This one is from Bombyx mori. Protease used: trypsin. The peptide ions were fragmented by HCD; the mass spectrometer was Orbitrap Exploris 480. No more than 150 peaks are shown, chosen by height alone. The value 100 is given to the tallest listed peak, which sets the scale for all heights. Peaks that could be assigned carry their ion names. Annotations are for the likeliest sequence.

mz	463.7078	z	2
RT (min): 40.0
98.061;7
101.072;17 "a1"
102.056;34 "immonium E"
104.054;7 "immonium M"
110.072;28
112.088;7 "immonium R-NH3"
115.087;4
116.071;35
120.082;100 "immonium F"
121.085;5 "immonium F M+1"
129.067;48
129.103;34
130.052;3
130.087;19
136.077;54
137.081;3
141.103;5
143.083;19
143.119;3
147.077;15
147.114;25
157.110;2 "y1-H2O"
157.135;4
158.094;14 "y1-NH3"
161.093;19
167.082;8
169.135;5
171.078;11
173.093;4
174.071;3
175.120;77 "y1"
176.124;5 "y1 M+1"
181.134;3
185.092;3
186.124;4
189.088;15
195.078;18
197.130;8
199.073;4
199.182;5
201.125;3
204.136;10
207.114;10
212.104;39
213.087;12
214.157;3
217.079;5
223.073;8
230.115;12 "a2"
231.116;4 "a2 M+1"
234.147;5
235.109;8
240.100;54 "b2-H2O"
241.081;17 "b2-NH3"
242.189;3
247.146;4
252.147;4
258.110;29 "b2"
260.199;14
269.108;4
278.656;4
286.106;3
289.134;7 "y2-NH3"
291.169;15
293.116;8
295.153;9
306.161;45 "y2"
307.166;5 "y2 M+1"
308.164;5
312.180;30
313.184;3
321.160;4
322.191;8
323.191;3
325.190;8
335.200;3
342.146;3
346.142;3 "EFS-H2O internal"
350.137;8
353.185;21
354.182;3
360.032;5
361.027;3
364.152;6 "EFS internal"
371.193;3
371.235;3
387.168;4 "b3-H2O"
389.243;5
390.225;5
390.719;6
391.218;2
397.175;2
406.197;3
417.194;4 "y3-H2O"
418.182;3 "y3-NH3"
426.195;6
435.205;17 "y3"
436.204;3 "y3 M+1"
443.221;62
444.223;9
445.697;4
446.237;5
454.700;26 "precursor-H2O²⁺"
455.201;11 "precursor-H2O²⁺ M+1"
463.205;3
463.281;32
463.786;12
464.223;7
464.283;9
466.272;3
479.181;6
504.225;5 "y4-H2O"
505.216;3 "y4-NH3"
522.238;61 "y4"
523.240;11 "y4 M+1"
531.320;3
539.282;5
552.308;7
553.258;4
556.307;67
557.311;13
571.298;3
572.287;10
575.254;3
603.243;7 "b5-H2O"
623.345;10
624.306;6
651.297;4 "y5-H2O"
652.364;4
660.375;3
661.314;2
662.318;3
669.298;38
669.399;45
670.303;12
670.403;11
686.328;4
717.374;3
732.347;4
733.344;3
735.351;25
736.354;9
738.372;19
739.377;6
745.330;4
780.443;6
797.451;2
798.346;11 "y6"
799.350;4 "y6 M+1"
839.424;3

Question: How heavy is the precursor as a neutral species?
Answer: In daltons, 925.401, from (m/z − 1.00728) × 2.

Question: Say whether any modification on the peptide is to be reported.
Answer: The answer is no.

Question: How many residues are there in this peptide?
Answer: Peptide length = 7 residues.

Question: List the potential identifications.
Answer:
1. QEFSEMR (99%)
Another precursor seems to contribute: EQLLMHR (2+), giving y2 (312.180); b3 (371.193); y3 (443.221); y4 (556.307); y6 (797.451)